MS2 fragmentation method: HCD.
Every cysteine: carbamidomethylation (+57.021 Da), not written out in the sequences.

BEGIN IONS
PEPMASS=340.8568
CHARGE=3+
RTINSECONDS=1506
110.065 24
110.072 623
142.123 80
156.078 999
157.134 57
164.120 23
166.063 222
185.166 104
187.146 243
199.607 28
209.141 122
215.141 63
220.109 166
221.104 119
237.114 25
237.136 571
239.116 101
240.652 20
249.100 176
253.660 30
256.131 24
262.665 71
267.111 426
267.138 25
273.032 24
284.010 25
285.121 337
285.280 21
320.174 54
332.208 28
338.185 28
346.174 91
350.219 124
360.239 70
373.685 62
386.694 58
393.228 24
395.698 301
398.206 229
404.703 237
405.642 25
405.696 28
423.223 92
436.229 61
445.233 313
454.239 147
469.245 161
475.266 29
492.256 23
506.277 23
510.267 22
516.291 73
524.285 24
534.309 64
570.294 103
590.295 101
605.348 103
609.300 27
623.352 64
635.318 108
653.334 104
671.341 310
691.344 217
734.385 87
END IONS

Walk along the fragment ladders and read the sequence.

The precursor sits at m/z 340.8568 with charge 3+, so the neutral mass is 1019.549 Da.

y-ion ladder, read starting at the C-terminus, from H2O plus a proton (19.018):
y1 156.078: +137.060 = H
y2 285.121: +129.043 = E
y3 398.206: +113.085 = L/I
y4 469.245: +71.039 = A
y5 570.294: +101.049 = T
y6 671.341: +101.047 = T
Step from the final y ion to the whole peptide (MH+): 349.21 = a gap, not read here

Here is the b series, read from the N-terminus and starting from a proton (1.007):
b(n) 350.219: +349.212 = a gap, not read here
b(n) 623.352: +273.133 = perhaps C(+57.02) + L/I (order unknown)
Beyond the last b ion, up to the whole peptide (MH+, less water): 379.19 = a gap, not read here

So far the sequence reads [gap 349.212]TTALEH, with masses in place of the unread parts. Any L could be I.

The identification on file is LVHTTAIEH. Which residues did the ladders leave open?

The gap of 349.212 is LVH, calculated 349.211.
Calculated mass 1019.540 Da; observed 1019.549 Da.

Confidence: 99%
Matched peaks: 110.072 immonium H, 156.078 y(1), 185.166 a(2), 199.607 y(3)++, 209.141 internal-VH-CO, 221.104 internal-HT-H2O, 237.136 internal-VH, 239.116 internal-HT, 267.111 y(2)-H2O, 285.121 y(2), 320.174 internal-VHT-H2O, 332.208 b(3)-H2O, 338.185 internal-VHT, 350.219 b(3), 395.698 y(7)-H2O++, 398.206 y(3), 404.703 y(7)++, 445.233 y(8)-H2O++, 454.239 y(8)++, 469.245 y(4), 534.309 b(5)-H2O, 570.294 y(5), 605.348 b(6)-H2O, 623.352 b(6), 653.334 y(6)-H2O, 671.341 y(6)